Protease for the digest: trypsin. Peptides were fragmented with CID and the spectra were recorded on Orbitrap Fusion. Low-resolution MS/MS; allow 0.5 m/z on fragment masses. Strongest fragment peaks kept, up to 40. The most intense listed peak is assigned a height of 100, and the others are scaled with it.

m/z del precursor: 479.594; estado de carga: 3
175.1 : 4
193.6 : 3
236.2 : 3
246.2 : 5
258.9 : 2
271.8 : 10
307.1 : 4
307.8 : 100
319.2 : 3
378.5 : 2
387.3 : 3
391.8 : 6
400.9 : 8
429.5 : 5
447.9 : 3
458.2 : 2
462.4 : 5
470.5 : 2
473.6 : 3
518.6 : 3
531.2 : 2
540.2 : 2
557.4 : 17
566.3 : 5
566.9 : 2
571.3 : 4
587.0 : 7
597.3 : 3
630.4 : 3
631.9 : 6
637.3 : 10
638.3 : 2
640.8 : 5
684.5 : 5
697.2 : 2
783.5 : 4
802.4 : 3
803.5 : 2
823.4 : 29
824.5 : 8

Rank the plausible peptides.
[+229.1629]-RIDWPAYMR, very strong

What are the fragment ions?
175.1 -> y1 | 307.8 -> b3++ | 319.2 -> y5++ | 400.9 -> b4++ | 540.2 -> y4 | 557.4 -> b7-H2O++ | 566.3 -> b7++ | 631.9 -> b8++ | 637.3 -> y5 | 638.3 -> y5 isotope | 823.4 -> y6 | 824.5 -> y6 isotope

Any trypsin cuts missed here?
Missed sites: 1, after R1.